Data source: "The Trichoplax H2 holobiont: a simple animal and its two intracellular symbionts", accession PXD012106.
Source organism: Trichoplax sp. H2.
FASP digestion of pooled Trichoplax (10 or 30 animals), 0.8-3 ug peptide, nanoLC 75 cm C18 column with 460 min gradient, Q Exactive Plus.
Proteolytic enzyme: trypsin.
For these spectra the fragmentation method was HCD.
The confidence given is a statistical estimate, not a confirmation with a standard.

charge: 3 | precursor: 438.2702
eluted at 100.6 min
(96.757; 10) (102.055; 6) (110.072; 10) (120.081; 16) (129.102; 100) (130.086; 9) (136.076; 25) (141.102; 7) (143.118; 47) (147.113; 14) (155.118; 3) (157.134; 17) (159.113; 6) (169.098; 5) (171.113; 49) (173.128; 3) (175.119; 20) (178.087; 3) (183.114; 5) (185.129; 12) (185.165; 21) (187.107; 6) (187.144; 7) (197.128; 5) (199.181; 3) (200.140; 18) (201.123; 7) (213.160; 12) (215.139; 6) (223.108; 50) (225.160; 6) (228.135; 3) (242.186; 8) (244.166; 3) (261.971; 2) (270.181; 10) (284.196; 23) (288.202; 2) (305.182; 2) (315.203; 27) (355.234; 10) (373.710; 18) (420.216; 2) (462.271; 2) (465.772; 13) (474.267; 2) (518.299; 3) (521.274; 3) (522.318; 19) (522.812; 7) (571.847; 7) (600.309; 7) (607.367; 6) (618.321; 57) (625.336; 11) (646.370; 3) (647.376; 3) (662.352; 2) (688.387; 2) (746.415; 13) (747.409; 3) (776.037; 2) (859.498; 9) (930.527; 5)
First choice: VAVLAIKPTSSAR (confident)
Modified residues: none
Calculated monoisotopic mass: 1311.7874 Da
Residues whose order the peaks leave open: P8-T9, S10-A12
Peak annotations: y6 (618.321); b2 (171.113); a2 (143.118); int(AVL) (284.196); y1 (175.119); y10++ (522.318); y7++ (373.710); y9++ (465.772); y7 (746.415); int(AVLA) (355.234); b3 (270.181); y8 (859.498); a3 (242.186); y11++ (571.847); y6-H2O (600.309); y12++ (607.367); y9 (930.527); y4 (420.216)